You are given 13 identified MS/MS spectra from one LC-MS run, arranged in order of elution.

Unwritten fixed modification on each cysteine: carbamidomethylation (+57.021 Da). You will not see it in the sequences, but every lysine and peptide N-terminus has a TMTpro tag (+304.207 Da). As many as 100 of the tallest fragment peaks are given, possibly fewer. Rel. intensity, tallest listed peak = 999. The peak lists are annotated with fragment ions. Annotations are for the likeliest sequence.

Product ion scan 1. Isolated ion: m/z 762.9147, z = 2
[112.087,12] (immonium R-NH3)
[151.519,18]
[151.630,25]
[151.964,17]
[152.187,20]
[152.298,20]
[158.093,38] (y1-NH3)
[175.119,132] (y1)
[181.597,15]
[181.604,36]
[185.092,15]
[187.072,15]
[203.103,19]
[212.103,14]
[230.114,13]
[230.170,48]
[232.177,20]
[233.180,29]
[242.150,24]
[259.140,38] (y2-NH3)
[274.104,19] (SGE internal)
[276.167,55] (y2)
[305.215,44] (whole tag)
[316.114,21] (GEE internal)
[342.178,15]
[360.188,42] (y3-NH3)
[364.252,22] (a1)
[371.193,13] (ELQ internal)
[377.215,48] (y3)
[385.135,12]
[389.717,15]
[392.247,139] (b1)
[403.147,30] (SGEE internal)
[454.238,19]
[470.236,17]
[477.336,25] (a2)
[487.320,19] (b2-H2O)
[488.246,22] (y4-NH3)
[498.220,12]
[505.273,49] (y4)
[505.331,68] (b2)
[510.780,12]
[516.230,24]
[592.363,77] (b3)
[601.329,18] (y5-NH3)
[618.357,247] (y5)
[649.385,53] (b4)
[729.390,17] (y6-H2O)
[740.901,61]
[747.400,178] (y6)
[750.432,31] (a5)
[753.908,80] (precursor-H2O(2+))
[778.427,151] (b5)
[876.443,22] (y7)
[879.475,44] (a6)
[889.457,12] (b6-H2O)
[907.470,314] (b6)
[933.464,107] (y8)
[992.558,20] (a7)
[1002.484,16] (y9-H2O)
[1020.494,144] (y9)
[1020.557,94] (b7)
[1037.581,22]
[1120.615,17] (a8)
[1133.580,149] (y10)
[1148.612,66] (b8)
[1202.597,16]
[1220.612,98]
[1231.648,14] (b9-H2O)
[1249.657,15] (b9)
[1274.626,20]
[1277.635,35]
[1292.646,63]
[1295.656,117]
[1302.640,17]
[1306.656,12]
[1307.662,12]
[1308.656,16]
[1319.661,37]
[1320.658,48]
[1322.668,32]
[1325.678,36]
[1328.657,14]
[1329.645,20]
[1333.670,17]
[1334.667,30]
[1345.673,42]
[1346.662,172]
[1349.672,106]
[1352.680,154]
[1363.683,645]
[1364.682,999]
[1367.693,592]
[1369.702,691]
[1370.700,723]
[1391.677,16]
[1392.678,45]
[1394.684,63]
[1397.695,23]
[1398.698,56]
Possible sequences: {"SLSGEELQTTR": "99%"}
Formula: C57[13C]7H110N16[15N]2O24 | Error: +2.1 ppm | Intensity explained: 33% | Bonds covered: 10 of 10 | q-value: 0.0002 | Protein's organism: Mus musculus | Termini: one end was not made by the enzyme

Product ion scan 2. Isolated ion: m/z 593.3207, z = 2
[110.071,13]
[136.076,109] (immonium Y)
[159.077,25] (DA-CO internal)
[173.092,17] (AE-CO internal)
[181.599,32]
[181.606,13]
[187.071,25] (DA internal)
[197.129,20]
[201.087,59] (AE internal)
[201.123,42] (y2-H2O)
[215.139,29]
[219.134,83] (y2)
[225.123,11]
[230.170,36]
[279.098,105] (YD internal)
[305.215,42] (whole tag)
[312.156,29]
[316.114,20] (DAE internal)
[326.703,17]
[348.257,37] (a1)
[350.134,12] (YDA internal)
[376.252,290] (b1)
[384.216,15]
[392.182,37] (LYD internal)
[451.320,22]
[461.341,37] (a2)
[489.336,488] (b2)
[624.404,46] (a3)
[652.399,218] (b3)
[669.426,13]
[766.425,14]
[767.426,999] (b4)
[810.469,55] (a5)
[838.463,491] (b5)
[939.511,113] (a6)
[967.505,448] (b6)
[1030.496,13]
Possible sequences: {"ALYDAELS": "99%"}
Formula: C47[13C]7H85N9[15N]2O18 | Error: +1.6 ppm | Intensity explained: 93% | Bonds covered: 6 of 7 | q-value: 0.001 | Termini: one end was not made by the enzyme

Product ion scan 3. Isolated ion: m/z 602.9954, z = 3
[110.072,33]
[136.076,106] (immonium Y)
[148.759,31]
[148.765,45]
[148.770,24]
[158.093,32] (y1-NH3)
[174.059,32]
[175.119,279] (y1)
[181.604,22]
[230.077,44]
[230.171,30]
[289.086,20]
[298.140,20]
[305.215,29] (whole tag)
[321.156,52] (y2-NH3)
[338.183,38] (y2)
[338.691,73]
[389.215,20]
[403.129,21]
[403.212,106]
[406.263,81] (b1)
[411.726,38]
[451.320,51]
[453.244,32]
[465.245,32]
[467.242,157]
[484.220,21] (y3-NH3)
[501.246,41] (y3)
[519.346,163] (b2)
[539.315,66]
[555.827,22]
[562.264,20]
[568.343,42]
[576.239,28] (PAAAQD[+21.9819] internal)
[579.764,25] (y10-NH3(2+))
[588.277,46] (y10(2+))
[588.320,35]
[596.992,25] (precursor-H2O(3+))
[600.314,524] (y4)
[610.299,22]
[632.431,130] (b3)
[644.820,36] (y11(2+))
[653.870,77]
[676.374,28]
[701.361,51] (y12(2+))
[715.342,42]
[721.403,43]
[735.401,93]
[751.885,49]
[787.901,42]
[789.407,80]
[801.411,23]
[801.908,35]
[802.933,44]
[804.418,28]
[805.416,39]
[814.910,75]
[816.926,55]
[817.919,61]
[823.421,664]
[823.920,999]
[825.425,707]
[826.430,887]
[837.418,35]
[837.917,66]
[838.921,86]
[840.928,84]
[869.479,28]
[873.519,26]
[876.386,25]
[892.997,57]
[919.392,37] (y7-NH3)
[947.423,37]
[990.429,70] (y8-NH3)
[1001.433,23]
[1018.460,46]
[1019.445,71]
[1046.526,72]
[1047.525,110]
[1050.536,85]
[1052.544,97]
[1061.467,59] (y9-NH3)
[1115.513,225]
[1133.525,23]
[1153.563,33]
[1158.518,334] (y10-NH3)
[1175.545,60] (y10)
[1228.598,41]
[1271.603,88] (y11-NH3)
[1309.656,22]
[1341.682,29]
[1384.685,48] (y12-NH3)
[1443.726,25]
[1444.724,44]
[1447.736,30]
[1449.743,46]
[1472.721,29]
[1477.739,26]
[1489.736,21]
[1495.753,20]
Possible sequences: {"TILPAAAQDVYYR plus a sodium ion in place of a proton (+21.982 Da), site not determined": "90%"}
Protein's organism: Mus musculus

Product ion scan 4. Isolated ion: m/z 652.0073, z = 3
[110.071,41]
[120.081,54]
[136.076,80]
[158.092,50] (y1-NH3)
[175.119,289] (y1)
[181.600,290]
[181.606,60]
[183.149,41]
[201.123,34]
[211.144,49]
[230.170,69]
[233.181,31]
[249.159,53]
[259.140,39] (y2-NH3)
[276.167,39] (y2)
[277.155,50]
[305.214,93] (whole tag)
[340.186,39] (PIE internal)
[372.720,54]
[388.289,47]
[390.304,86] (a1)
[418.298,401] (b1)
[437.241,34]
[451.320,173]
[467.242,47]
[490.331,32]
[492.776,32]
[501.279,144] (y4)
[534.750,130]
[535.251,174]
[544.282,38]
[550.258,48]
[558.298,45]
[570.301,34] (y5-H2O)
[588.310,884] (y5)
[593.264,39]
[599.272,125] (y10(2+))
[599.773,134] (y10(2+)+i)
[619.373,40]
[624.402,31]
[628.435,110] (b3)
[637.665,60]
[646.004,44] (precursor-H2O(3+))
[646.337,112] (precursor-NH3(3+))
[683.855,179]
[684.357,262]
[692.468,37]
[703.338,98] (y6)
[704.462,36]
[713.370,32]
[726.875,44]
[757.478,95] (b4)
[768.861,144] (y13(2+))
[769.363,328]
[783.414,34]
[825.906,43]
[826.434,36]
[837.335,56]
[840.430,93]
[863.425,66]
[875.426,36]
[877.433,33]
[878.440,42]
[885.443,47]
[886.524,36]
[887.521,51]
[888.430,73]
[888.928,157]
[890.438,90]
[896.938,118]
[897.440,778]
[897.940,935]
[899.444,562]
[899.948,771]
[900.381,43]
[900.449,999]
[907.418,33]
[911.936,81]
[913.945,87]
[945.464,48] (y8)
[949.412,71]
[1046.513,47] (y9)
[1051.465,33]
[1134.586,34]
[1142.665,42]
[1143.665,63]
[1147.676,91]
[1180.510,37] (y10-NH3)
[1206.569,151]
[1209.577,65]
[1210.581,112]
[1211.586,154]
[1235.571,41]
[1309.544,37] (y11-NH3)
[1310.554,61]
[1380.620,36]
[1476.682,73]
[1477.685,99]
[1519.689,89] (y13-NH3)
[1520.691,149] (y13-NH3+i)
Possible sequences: {"LPIEETLEDSPQTR + a sodium ion in place of a proton (+21.982 Da) (site open)": "90%"}

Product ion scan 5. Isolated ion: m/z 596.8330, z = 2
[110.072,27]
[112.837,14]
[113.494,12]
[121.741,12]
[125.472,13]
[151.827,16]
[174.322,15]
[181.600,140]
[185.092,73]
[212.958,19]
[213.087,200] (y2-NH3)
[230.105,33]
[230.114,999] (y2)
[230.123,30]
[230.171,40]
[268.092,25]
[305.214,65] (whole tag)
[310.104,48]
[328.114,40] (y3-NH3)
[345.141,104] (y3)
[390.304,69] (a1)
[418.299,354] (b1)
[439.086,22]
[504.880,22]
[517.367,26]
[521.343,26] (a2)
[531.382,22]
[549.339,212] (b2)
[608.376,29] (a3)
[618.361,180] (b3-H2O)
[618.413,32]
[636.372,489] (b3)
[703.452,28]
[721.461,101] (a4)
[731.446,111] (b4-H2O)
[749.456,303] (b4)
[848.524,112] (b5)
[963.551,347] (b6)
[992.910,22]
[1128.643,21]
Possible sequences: {"IMSIVDPN": "99%"}
Formula: C46[13C]7H90N10[15N]2O16S | Error: +1.7 ppm | Intensity explained: 84% | Bonds covered: 6 of 7 | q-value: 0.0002 | Protein's organism: Mus musculus | Termini: one end was not made by the enzyme

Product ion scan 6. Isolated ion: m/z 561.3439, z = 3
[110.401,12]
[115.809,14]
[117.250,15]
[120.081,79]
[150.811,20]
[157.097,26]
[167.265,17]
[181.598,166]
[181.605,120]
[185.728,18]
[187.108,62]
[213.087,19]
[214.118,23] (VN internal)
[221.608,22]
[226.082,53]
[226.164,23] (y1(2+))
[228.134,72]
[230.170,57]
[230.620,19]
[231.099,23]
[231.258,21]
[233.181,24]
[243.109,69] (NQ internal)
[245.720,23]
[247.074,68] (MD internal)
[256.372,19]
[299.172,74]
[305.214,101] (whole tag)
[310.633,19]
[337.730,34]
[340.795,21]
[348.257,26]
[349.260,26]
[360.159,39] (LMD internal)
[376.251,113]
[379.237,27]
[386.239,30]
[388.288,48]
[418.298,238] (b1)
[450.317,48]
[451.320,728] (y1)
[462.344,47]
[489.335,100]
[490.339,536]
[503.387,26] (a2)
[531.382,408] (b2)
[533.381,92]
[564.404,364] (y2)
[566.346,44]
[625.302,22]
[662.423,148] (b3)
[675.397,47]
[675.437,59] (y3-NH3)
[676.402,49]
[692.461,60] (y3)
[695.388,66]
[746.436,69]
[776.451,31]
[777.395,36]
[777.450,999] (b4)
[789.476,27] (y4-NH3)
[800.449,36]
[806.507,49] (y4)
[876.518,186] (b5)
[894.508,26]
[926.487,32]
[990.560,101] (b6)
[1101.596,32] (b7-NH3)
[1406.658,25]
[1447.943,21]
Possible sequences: {"LLMDVNQLK": "99%"}
Formula: C63[13C]14H134N14[15N]4O20S | Error: +0.3 ppm | Intensity explained: 59% | Bonds covered: 8 of 8 | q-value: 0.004 | Protein's organism: Mus musculus

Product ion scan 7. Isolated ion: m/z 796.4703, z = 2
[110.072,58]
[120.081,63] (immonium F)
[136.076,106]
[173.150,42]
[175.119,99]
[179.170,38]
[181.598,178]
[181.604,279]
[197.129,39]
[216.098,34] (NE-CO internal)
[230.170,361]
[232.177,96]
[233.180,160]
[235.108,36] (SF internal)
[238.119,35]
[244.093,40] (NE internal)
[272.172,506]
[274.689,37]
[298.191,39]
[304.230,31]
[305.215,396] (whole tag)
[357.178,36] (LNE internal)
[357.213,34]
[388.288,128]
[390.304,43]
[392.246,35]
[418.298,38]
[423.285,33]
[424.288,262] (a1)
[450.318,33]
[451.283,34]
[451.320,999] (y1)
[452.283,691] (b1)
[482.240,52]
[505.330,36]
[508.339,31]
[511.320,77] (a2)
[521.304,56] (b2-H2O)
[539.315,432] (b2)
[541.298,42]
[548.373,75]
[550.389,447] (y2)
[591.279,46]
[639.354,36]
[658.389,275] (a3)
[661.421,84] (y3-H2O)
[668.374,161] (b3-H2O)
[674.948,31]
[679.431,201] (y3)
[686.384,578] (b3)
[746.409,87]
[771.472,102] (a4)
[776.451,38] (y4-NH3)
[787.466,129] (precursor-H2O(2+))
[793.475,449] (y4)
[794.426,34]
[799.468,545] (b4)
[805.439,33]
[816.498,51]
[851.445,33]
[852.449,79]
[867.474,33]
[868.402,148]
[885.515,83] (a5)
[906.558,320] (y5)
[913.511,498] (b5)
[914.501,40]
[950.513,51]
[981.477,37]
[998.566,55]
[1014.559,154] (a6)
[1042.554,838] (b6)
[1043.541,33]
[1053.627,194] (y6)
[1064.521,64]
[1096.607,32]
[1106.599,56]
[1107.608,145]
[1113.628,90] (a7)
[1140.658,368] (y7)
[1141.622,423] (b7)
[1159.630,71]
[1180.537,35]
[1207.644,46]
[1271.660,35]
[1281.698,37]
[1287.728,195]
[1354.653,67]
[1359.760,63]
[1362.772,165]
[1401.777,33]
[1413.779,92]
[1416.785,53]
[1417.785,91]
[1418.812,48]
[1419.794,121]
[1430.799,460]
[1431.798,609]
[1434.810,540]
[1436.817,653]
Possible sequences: {"FSFLNEVK": "99%"}
Formula: C63[13C]14H120N12[15N]4O19 | Error: -0.4 ppm | Intensity explained: 56% | Bonds covered: 7 of 7 | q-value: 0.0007 | Protein's organism: Mus musculus | Termini: one end was not made by the enzyme

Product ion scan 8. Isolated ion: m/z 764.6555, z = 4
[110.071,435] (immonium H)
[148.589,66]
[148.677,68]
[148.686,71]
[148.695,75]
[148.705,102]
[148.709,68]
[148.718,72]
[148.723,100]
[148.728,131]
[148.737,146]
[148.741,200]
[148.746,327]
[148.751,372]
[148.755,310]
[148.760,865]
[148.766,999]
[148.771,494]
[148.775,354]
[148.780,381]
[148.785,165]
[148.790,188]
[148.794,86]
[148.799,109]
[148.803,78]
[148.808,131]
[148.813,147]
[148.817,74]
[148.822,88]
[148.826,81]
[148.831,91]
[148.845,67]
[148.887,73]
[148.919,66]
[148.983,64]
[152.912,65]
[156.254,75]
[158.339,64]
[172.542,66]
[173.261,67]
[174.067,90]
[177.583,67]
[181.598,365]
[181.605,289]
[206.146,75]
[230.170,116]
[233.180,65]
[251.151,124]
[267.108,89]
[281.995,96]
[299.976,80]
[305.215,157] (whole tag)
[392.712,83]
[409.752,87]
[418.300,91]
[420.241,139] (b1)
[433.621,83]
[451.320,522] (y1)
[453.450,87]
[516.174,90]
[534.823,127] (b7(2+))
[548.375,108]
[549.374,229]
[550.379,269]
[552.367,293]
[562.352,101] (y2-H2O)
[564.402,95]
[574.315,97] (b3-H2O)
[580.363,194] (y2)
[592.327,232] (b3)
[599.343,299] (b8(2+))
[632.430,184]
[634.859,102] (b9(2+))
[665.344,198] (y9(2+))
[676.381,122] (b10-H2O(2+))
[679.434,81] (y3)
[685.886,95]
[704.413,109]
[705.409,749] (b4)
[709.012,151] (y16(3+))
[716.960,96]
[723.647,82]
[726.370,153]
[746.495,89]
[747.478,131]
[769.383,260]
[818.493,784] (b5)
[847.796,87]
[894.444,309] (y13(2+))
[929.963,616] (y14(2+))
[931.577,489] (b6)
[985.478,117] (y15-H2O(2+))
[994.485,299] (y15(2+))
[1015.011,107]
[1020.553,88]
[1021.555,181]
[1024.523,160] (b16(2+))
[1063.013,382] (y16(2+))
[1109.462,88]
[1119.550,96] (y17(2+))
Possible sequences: {"DATLLIHEATLEDGLEEEAVEK with a sodium ion in place of a proton (+21.982 Da) (unlocalised)": "90%"}
Protein's organism: Mus musculus

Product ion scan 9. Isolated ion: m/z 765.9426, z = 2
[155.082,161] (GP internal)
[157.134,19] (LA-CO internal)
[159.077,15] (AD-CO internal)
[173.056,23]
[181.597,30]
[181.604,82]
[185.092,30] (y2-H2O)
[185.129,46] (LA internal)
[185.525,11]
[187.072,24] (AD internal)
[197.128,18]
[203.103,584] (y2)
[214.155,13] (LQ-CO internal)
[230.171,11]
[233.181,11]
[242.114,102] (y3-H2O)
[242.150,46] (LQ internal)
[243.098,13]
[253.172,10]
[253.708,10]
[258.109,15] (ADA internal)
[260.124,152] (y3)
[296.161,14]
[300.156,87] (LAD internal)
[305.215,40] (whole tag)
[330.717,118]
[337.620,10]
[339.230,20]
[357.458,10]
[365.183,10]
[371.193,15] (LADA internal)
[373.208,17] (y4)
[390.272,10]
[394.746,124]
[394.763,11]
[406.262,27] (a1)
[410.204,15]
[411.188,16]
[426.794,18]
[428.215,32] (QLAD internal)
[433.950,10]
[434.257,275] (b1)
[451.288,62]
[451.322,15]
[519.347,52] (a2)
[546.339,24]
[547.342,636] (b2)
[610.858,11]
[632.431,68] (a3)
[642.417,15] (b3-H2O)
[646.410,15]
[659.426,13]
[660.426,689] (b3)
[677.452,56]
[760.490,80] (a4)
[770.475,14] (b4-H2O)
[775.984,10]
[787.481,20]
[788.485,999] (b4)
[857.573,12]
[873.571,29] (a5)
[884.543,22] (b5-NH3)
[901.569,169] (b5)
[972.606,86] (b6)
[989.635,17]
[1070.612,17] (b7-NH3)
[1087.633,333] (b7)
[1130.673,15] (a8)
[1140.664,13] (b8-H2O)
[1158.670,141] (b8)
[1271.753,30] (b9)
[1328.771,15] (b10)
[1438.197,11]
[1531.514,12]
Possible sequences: {"ELLQLADALGPS": "99%"}
Formula: C62[13C]7H116N14[15N]2O22 | Error: +5.3 ppm | Intensity explained: 85% | Bonds covered: 10 of 11 | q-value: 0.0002 | Protein's organism: Mus musculus | Termini: one end was not made by the enzyme

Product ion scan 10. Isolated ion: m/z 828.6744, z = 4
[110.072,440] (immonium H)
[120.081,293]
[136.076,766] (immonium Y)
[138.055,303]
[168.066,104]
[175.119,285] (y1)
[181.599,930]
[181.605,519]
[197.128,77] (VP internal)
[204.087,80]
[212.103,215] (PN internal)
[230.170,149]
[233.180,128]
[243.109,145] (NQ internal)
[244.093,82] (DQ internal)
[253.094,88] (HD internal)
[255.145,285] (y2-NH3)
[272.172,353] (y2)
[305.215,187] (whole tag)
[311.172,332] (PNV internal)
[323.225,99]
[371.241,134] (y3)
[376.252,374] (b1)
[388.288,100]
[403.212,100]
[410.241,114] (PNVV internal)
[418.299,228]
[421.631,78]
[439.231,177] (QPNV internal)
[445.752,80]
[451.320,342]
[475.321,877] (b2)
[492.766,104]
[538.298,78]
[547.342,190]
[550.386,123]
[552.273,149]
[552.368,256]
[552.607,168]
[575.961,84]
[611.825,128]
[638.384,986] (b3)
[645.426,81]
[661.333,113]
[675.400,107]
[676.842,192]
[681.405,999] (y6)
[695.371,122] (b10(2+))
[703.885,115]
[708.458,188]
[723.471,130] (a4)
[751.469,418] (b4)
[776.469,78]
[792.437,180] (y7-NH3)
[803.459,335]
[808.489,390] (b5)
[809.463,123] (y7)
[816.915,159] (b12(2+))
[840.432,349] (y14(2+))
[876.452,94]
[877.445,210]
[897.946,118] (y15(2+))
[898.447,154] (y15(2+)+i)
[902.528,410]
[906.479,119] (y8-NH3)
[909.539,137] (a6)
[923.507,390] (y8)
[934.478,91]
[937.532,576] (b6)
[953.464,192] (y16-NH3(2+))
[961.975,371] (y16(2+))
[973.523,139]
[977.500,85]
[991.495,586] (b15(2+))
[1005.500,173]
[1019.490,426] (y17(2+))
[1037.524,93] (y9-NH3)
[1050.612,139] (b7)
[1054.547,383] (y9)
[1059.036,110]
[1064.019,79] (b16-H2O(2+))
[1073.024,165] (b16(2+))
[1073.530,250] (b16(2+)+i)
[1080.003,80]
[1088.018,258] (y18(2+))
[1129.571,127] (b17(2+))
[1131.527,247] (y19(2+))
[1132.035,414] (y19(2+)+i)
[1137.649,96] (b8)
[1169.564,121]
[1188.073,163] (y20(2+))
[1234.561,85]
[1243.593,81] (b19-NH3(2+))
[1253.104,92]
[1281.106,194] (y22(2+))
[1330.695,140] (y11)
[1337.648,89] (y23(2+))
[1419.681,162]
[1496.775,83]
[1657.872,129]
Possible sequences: {"AVYLGELSHDQDVVEYIMNQPNVVPR and a sodium ion in place of a proton (+21.982 Da), position not fixed by the fragments": "90%"}
Protein's organism: Mus musculus

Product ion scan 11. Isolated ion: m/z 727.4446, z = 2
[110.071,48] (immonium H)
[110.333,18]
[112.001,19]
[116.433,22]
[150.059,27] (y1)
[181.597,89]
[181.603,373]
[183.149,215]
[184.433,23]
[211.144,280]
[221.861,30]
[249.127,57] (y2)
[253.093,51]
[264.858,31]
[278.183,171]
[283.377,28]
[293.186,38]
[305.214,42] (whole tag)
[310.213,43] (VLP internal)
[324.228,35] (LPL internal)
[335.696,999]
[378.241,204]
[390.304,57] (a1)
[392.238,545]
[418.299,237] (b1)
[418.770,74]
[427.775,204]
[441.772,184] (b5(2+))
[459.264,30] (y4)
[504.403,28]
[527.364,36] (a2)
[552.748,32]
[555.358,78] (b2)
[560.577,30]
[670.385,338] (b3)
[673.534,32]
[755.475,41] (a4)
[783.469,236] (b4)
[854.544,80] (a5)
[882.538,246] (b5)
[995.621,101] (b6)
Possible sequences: {"LHDLVLPLVM": "99%"}
Formula: C62[13C]7H117N13[15N]2O16S | Error: +3.3 ppm | Intensity explained: 35% | Bonds covered: 8 of 9 | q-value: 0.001 | Protein's organism: Mus musculus | Termini: one end was not made by the enzyme

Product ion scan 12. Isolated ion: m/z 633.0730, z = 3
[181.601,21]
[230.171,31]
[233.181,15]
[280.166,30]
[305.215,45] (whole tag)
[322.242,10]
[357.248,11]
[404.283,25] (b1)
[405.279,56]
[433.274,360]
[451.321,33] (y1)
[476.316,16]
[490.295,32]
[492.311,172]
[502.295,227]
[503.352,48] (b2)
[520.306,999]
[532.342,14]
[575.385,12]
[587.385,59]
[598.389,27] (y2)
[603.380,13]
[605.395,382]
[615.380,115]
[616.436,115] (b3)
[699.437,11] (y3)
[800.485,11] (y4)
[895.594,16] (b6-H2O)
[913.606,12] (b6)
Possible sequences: {"VVLPISLATTFK": "90%"}
Formula: C78[13C]14H155N15[15N]4O22 | Error: +1.4 ppm | Intensity explained: 12% | Bonds covered: 8 of 11 | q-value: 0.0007 | Protein's organism: Mus musculus | Termini: one end was not made by the enzyme

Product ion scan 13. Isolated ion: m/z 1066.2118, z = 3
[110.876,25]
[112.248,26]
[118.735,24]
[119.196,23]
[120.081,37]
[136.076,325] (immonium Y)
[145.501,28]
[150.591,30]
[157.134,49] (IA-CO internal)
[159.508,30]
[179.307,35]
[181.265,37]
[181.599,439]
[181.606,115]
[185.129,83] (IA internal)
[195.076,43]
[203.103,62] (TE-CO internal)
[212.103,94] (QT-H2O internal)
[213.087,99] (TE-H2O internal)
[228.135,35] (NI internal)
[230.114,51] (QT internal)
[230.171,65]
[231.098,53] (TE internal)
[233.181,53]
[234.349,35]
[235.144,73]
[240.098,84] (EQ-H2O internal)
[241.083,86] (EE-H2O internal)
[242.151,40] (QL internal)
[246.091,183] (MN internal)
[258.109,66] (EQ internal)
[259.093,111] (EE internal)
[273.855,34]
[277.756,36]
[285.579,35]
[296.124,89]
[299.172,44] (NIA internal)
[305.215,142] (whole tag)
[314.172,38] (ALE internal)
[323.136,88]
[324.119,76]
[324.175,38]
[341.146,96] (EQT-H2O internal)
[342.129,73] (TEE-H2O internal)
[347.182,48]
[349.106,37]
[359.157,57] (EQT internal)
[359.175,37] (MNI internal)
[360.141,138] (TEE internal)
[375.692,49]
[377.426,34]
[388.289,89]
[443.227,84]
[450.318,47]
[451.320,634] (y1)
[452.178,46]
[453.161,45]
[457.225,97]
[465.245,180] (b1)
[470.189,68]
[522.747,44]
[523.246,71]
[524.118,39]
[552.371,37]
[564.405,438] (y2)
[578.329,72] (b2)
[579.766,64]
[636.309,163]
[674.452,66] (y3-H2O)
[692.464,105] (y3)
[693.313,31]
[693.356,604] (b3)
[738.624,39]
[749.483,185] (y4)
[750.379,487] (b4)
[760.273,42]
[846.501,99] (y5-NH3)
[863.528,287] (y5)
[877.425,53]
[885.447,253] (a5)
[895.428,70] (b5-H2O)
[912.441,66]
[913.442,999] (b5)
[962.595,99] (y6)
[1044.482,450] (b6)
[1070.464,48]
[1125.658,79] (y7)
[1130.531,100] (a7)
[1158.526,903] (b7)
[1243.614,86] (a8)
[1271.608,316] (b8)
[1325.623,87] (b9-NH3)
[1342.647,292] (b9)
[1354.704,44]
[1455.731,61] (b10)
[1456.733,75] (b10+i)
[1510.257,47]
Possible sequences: {"CLDGYMNIALEQTEEYVNGQLK": "99%"}
Formula: C127[13C]14H224N30[15N]4O45S2 | Error: +1.8 ppm | Intensity explained: 75% | Bonds covered: 17 of 21 | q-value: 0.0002 | Protein's organism: Mus musculus | Termini: one end was not made by the enzyme

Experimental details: The origin of the sample is Mus musculus. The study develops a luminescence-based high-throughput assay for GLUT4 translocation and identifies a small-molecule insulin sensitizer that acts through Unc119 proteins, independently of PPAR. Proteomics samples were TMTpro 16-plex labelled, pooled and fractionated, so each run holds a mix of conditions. Sample details: multiplex: pooled TMTpro-16plex channels of mixed experimental conditions. Cleavage enzyme: trypsin. Data were collected with HCD fragmentation on Orbitrap Eclipse.